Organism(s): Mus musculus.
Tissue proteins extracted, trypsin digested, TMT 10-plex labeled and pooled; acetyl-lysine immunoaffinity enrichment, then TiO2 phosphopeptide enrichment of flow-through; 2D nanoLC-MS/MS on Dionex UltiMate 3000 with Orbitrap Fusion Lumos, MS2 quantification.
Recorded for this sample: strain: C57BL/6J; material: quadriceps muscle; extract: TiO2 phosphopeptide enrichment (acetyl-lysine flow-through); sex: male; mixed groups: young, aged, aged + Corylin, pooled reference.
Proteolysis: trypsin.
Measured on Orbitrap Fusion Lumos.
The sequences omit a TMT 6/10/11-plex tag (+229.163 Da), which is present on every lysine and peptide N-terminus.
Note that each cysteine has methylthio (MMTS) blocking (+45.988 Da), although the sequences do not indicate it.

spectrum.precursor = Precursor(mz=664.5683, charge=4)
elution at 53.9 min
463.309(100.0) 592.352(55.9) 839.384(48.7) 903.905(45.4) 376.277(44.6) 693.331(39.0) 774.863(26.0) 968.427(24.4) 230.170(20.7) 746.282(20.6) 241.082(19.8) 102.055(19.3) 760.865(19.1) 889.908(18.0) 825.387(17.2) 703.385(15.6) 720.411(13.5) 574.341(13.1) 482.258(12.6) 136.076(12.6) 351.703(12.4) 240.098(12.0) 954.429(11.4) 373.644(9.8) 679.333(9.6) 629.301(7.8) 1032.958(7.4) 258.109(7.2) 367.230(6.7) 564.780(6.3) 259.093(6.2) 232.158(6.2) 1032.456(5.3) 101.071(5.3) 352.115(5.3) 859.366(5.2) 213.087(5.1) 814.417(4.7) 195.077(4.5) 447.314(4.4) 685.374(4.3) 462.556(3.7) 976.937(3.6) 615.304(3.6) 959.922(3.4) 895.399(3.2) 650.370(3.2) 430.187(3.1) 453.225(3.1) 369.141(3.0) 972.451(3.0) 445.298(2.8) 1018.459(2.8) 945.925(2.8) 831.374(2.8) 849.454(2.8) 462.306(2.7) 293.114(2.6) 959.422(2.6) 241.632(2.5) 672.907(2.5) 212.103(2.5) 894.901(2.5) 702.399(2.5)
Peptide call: HDCDLLREQYEEEQESK
Match confidence: 99%
Alternatives: none
PTMs: only the fixed ones
Theoretical neutral mass: 2654.2358 Da
Mass error: +3.1 ppm
Bond coverage: 15 of 16
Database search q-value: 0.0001
Measured neutral mass: 2654.244 Da
Order not fixed by the main ion series: C3-D4
Peak assignments: 376.277 is y1, 463.309 is y2, 232.158 is y2++, 592.352 is y3, 720.411 is y4, 849.454 is y5, 367.230 is b1, 482.258 is b2, 241.632 is b2++, 746.282 is b4, 373.644 is b4++, 859.366 is b5, 430.187 is b5++, 972.451 is b6, 564.780 is b7++, 629.301 is b8++, 693.331 is b9++, 462.556 is b9+++, 774.863 is b10++, 839.384 is b11++, 903.905 is b12++, 968.427 is b13++, 1032.456 is b14++, 445.298 is y2-H2O, 574.341 is y3-H2O, 702.399 is y4-H2O, 703.385 is y4-NH3, 351.703 is y4-H2O++, 894.901 is b12-H2O++, 895.399 is b12-NH3++, 959.422 is b13-H2O++, 959.922 is b13-NH3++, 831.374 is a5, 240.098 is internal EQ-H2O, 241.082 is internal EE-H2O, 258.109 is internal EQ, 259.093 is internal EE, 293.114 is internal YE, 101.071 is Q immonium, 102.055 is E immonium, 136.076 is Y immonium, 230.170 is cleaved tag, 1032.958 is b14++ iso1